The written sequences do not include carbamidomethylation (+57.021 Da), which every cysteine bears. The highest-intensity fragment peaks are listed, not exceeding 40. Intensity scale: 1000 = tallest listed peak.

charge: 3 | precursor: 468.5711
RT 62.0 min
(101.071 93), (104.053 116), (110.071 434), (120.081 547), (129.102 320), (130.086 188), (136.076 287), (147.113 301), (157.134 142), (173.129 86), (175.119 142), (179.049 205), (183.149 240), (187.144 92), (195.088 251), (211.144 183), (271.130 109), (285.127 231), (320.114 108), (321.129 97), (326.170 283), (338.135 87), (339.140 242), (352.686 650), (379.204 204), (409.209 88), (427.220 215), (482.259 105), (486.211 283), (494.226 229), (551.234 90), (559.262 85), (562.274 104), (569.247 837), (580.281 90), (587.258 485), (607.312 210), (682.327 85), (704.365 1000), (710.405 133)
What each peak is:
* 147.113 = y1
* 379.204 = y3
* 494.226 = y4
* 607.312 = y5
* 704.365 = y6
* 352.686 = y6++
* 195.088 = b2
* 339.140 = b4
* 486.211 = b5
* 587.258 = b6
* 129.102 = y1-H2O
* 130.086 = y1-NH3
* 321.129 = b4-H2O
* 569.247 = b6-H2O
* 285.127 = b6-H2O++
* 682.327 = b7-H2O
* 559.262 = a6
* 183.149 = internal-LP-CO
* 211.144 = internal-LP
* 326.170 = internal-PLD
* 427.220 = internal-PLDT
* 104.053 = immonium M
* 110.071 = immonium H
* 120.081 = immonium F
Leading candidate: HGGSFTLPLDTMK
Probability: 0.99
Modified residues: none
Chemical formula: C62H98N16O19S
Precursor mass error: -0.0 ppm
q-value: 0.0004
Species: Mus musculus
Residues whose order the peaks leave open: H1-G2, G3-S4, T11-M12

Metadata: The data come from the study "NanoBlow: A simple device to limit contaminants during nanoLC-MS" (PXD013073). The sample originates from Mus musculus. Experimental condition: material: brain tryptic digest; dose: 100 ng peptide injected. The digesting enzyme was trypsin. The mass spectrometer used was Q Exactive, with HCD as the fragmentation method.